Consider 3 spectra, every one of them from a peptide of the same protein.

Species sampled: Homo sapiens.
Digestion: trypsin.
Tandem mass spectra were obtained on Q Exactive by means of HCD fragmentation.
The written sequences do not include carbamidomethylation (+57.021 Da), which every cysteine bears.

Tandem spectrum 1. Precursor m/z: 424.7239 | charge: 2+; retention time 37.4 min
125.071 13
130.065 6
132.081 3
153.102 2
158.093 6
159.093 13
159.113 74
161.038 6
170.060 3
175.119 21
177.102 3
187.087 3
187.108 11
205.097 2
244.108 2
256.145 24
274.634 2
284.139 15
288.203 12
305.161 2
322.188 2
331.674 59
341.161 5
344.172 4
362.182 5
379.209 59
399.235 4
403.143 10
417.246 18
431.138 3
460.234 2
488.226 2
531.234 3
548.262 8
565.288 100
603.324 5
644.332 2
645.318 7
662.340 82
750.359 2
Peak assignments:
y1+: 175.119
y2+: 322.188
y3+: 379.209
y4+: 565.288
y5+: 662.340
y5++: 331.674
b2+: 187.108
y1-NH3+: 158.093
y2-NH3+: 305.161
y3-NH3+: 362.182
y4-NH3+: 548.262
y4-NH3++: 274.634
y5-NH3+: 645.318
a2+: 159.113
int GF-CO: 177.102
int GF: 205.097
int WG: 244.108
int PW-CO: 256.145
int PW: 284.139
int PWG: 341.161
int PWGF: 488.226
Imm-W: 159.093
Assignment: SVPWGFR (0.99)

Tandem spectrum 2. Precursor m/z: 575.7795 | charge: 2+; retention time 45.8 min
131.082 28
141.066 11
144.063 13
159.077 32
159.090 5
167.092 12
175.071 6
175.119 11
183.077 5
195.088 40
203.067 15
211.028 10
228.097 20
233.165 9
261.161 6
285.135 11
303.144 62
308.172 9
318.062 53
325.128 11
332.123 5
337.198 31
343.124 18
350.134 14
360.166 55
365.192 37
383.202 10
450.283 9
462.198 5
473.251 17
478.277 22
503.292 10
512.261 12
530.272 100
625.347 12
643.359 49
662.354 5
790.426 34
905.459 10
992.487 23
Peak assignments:
y2+: 303.144
y3+: 360.166
y4+: 473.251
y5+: 530.272
y6+: 643.359
y7+: 790.426
y8+: 905.459
y9+: 992.487
b2+: 159.077
y2-H2O+: 285.135
b2-H2O+: 141.066
b3-H2O+: 228.097
b4-H2O+: 343.124
a2+: 131.082
int GH-CO: 167.092
int SD-CO: 175.071
int GH: 195.088
int SD: 203.067
int FL-CO: 233.165
int FL: 261.161
int LGH: 308.172
int SDF-H2O: 332.123
int SDF: 350.134
int GLGH: 365.192
Assignment: GTSDFLGLGHF (0.99)

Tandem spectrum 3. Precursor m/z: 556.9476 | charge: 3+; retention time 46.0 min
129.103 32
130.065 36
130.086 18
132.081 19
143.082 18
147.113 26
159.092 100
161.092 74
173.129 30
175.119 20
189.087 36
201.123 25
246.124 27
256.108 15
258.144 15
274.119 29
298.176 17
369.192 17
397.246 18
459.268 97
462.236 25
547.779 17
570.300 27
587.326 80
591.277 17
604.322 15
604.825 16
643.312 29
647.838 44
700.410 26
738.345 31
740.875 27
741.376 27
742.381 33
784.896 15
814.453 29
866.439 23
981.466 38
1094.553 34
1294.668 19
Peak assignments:
y1+: 147.113
y3+: 462.236
y4+: 591.277
y5+: 738.345
y6+: 866.439
y7+: 981.466
y8+: 1094.553
y8++: 547.779
y9++: 604.322
y10+: 1294.668
y10++: 647.838
y11++: 740.875
b2+: 189.087
y1-H2O+: 129.103
y1-NH3+: 130.086
y2-H2O+: 258.144
a2+: 161.092
int SL-CO: 173.129
int SL: 201.123
int SW-CO: 246.124
int SW-H2O: 256.108
int SW: 274.119
Imm-W: 159.092
y9++ iso1: 604.825
y11++ iso1: 741.376
Assignment: TSWSLLDKFEWEK (0.99)

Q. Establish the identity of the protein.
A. Lactase-like protein (LCTL, Q6UWM7).

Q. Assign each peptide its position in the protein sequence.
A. GTSDFLGLGHF (334-344), SVPWGFR (386-392), TSWSLLDKFEWEK (453-465).

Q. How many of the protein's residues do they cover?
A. 5%, that is 31 of 567 residues.